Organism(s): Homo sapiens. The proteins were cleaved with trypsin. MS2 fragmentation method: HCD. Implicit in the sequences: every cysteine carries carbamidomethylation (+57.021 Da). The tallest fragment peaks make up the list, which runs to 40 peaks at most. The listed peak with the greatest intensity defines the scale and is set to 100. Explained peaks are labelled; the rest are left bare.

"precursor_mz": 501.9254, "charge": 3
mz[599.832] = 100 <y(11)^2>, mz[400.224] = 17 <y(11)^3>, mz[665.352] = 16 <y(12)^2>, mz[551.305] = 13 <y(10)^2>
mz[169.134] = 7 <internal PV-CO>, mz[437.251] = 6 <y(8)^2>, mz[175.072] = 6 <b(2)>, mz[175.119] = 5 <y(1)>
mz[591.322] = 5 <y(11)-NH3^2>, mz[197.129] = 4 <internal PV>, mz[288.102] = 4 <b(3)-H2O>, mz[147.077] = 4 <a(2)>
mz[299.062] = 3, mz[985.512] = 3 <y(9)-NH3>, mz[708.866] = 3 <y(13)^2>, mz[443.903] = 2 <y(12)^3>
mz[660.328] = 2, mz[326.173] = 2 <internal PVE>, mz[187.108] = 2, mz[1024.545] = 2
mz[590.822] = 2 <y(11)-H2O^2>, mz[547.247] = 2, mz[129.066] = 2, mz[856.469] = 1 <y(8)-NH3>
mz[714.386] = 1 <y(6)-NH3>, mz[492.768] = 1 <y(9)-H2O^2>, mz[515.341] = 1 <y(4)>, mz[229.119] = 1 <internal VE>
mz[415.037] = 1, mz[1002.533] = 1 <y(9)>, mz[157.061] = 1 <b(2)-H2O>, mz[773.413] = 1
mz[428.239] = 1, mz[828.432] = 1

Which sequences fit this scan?
SSMPVEAASEALRR
Conf.: secure